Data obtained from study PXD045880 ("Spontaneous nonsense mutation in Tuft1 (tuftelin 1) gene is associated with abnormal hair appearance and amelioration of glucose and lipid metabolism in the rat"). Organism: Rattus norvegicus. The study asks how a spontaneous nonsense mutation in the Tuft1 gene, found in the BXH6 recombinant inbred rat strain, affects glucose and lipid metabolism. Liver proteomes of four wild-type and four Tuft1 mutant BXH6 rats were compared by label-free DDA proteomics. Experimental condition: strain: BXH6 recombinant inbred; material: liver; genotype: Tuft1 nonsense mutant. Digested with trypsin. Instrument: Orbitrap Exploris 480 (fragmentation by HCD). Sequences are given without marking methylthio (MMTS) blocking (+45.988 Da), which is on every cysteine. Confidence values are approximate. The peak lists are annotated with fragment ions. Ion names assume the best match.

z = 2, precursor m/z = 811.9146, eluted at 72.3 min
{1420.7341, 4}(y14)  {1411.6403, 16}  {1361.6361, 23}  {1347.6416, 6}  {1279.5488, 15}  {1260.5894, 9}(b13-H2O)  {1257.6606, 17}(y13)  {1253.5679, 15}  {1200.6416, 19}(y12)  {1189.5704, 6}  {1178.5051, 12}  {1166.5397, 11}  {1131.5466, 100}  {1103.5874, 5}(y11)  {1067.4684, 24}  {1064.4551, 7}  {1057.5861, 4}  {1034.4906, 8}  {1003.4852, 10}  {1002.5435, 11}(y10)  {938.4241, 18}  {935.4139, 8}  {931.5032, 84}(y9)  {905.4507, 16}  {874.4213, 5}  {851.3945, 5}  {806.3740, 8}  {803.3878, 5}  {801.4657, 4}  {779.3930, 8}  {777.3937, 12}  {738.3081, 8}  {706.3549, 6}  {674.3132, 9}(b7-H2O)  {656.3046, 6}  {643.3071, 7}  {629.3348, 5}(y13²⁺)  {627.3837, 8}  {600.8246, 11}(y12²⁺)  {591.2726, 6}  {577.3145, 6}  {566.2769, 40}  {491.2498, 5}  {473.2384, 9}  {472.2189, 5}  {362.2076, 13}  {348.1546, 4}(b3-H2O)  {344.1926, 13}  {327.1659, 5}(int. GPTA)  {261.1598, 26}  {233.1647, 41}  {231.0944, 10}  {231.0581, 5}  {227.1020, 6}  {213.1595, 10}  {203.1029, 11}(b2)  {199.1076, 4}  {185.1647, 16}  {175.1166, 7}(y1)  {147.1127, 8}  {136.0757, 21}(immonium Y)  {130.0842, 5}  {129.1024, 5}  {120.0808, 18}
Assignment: TTYGPTAPSMISAAVR
Conf.: highly likely
Other possibilities: none found
Modifications: none
Monoisotopic mass: 1621.8134 Da
Protein's organism: Rattus norvegicus